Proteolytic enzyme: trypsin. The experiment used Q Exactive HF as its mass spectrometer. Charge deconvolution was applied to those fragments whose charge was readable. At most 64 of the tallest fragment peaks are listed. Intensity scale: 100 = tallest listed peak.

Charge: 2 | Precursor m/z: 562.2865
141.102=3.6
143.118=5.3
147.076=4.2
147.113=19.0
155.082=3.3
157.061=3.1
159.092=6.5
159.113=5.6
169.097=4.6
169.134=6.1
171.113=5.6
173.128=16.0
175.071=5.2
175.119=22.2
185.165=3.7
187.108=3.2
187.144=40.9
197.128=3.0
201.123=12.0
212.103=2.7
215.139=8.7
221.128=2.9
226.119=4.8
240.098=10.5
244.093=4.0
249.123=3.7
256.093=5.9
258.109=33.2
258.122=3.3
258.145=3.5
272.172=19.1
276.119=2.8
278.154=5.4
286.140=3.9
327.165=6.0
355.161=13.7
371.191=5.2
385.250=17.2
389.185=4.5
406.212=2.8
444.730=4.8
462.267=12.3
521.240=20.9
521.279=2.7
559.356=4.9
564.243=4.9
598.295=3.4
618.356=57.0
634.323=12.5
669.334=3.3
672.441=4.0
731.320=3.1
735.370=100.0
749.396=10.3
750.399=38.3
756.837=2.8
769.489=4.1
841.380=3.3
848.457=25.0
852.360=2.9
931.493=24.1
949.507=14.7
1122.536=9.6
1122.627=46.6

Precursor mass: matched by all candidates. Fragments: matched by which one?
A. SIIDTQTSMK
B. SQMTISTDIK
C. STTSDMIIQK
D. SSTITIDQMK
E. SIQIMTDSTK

Final answer: D, SSTITIDQMK. The number of matched b and y ions is 3 for A, 1 for B, 1 for C, 10 for D and 2 for E.

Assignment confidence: confident
Peak annotations: a2+ at 147.08 | y1+ at 147.11 | b2-H2O+ at 157.06 | b2+ at 175.07 | b3-H2O+ at 258.11 | b3+ at 276.12 | y2+ at 278.15 | b4-H2O+ at 371.19 | y3-NH3+ at 389.19 | y3+ at 406.21 | y4+ at 521.24 | y5+ at 634.32 | y6+ at 735.37 | y7+ at 848.46 | y8-H2O+ at 931.49 | y8+ at 949.51